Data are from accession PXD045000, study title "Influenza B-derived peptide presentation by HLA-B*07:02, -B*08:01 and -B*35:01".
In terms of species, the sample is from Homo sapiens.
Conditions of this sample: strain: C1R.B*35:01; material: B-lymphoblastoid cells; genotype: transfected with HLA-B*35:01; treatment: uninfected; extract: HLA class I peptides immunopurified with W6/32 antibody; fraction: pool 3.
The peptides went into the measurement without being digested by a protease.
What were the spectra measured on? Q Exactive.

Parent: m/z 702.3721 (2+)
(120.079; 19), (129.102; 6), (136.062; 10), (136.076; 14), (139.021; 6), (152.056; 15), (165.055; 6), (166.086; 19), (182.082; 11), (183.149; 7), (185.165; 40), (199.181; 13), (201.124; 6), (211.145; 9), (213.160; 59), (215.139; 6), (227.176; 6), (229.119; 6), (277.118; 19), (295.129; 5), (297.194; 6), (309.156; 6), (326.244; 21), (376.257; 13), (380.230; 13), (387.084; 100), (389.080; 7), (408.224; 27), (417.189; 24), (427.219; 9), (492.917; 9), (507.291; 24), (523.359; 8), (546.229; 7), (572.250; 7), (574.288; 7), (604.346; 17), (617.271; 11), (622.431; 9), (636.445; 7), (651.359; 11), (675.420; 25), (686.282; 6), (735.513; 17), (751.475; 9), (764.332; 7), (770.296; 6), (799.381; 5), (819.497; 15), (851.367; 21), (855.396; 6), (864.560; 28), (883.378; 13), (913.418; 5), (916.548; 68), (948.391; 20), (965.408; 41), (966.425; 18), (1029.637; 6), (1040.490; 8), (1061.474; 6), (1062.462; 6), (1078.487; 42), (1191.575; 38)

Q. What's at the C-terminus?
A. F, phenylalanine.

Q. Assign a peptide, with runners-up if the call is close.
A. LVIINSFAEHNF (very high)

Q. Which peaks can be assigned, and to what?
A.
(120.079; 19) [immonium F], (129.102; 6) [?], (136.062; 10) [?], (136.076; 14) [?], (139.021; 6) [?], (152.056; 15) [?], (165.055; 6) [?], (166.086; 19) [y(1)], (182.082; 11) [?], (183.149; 7) [?], (185.165; 40) [a(2)], (199.181; 13) [?], (201.124; 6) [?], (211.145; 9) [?], (213.160; 59) [b(2)], (215.139; 6) [?], (227.176; 6) [?], (229.119; 6) [?], (277.118; 19) [?], (295.129; 5) [?], (297.194; 6) [?], (309.156; 6) [?], (326.244; 21) [b(3)], (376.257; 13) [?], (380.230; 13) [?], (387.084; 100) [?], (389.080; 7) [?], (408.224; 27) [?], (417.189; 24) [y(3)], (427.219; 9) [?], (492.917; 9) [?], (507.291; 24) [?], (523.359; 8) [?], (546.229; 7) [y(4)], (572.250; 7) [?], (574.288; 7) [?], (604.346; 17) [?], (617.271; 11) [y(5)], (622.431; 9) [?], (636.445; 7) [?], (651.359; 11) [?], (675.420; 25) [?], (686.282; 6) [?], (735.513; 17) [?], (751.475; 9) [?], (764.332; 7) [y(6)], (770.296; 6) [?], (799.381; 5) [?], (819.497; 15) [?], (851.367; 21) [y(7)], (855.396; 6) [?], (864.560; 28) [?], (883.378; 13) [?], (913.418; 5) [?], (916.548; 68) [?], (948.391; 20) [y(8)-17], (965.408; 41) [y(8)], (966.425; 18) [?], (1029.637; 6) [?], (1040.490; 8) [?], (1061.474; 6) [y(9)-17], (1062.462; 6) [?], (1078.487; 42) [y(9)], (1191.575; 38) [y(10)]

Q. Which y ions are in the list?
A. y1, y3, y4, y5, y6, y7, y8, y9 and y10.

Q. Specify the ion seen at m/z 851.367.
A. m/z: 851.367 | Ion: y(7) | Description: the last 7 residues (SFAEHNF), charge 1+

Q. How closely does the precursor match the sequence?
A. A theoretical m/z of 702.3695 puts the error at +3.7 ppm.

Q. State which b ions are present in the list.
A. b2 and b3.